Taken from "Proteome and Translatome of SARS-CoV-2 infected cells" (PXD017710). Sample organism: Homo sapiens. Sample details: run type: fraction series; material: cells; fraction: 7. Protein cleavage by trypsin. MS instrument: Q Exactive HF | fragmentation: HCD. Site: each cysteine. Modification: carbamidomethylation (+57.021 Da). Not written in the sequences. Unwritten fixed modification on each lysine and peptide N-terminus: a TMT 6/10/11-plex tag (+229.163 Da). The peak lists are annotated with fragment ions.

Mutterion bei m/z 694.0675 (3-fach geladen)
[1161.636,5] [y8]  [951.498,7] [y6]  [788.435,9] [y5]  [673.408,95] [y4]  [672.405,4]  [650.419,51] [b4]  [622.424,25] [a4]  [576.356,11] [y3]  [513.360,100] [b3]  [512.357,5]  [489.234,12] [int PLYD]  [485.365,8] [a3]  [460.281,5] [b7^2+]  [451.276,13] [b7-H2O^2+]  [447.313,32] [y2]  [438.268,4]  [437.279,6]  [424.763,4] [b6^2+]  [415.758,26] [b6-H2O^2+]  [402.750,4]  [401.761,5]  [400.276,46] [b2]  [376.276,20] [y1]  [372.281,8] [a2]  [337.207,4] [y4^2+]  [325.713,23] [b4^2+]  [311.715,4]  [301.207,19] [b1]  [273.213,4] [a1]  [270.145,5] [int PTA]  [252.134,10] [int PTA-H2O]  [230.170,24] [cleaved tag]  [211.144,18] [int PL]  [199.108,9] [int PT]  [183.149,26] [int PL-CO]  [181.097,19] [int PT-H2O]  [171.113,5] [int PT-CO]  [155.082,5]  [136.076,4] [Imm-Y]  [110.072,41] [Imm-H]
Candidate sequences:
* AVLHPTAPLYDPEAK, near certain, 99%
Modifications: only the fixed ones
Calculated monoisotopic mass: 2079.1770 Da
Protein: Mitochondrial Rho GTPase 2 (RHOT2, Q8IXI1)
Neutral mass: 2079.181 Da
Residues the ladder does not order: P5-T6, P8-L9